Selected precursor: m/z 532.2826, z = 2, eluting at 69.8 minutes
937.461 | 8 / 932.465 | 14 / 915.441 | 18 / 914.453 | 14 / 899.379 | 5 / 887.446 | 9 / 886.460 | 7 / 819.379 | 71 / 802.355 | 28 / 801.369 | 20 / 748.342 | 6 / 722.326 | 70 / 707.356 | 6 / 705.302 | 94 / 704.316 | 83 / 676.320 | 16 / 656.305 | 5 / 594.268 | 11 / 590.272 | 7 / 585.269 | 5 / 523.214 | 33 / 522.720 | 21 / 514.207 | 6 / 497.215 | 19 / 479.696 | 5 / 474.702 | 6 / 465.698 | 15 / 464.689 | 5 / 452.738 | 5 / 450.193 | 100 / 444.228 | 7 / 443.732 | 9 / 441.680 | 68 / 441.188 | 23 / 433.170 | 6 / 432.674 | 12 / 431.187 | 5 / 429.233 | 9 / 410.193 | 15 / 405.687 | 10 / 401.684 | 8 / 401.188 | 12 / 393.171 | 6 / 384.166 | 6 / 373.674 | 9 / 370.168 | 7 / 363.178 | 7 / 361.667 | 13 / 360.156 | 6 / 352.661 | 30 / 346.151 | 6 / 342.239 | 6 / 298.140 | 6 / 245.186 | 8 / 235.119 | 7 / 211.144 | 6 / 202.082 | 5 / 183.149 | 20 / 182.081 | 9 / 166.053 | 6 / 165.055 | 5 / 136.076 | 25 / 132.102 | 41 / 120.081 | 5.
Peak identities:
132.102 → y1
245.186 → y2
342.239 → y3
363.178 → b3
722.326 → b6
361.667 → b6++
819.379 → b7
410.193 → b7++
932.465 → b8
346.151 → b3-NH3
590.272 → b5-NH3
704.316 → b6-H2O
705.302 → b6-NH3
352.661 → b6-H2O++
801.369 → b7-H2O
802.355 → b7-NH3
401.188 → b7-H2O++
401.684 → b7-NH3++
914.453 → b8-H2O
915.441 → b8-NH3
183.149 → int(PI-CO)
211.144 → int(PI)
235.119 → int(PH)
360.156 → int(PFD)
497.215 → int(HPFD)
594.268 → int(PHPFD)
120.081 → imm. F
Best hit: QPHPFDPIL - toss-up, 60%; QHPPFDPLL - long shot, 35%
More than one sequence is compatible with the scan.
Precursor neutral mass: 1062.551 Da

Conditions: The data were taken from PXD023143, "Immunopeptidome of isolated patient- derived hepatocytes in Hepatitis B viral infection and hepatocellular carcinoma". The sample was obtained from Homo sapiens. The peptides went into the measurement without being digested by a protease. Mass spectrometer Orbitrap Fusion Lumos, fragmentation HCD.